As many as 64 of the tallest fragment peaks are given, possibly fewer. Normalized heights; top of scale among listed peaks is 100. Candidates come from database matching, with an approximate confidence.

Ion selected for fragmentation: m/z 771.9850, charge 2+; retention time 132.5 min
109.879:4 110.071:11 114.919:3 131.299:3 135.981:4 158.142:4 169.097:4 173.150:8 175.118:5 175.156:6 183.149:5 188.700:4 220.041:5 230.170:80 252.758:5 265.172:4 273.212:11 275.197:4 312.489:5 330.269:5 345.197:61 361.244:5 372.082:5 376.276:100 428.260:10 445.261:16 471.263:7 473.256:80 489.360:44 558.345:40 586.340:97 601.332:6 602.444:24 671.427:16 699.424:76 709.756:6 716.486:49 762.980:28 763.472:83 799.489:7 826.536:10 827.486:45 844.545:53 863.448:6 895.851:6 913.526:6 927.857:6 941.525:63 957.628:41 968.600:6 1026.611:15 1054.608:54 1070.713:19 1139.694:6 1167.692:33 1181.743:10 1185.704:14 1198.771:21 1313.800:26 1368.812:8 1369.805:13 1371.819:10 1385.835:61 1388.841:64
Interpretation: (tmt)-DQLIQNLLK(tmt) [confident]
Mods: a TMT 6/10/11-plex tag on the N-terminus and a TMT 6/10/11-plex tag on K9; Calculated monoisotopic mass: 1541.9547 Da; Precursor error: +0.5 ppm; Bond coverage: 8 of 8; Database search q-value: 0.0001; Protein match: L-lactate dehydrogenase (LDHA, A0ABI7YCM0); Residues: 35-43; Protein's organism: Felis catus; Order not shown by the fragments: none
Peak identities: 376.276 -> y1, 489.360 -> y2, 602.444 -> y3, 716.486 -> y4, 844.545 -> y5, 957.628 -> y6, 1070.713 -> y7, 1198.771 -> y8, 345.197 -> b1, 473.256 -> b2, 586.340 -> b3, 699.424 -> b4, 827.486 -> b5, 941.525 -> b6, 1054.608 -> b7, 1167.692 -> b8, 1181.743 -> y8-NH3, 445.261 -> a2, 558.345 -> a3, 671.427 -> a4, 799.489 -> a5, 913.526 -> a6, 1026.611 -> a7, 1139.694 -> a8, 762.980 -> p-H2O²⁺, 763.472 -> p-NH3²⁺, 230.170 -> tag ion

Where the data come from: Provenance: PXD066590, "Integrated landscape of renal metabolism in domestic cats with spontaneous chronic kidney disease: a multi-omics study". The sample is from Felis catus. Recorded for this sample: material: kidney medulla. The proteins had been digested by trypsin. Instrument | Orbitrap Fusion Lumos.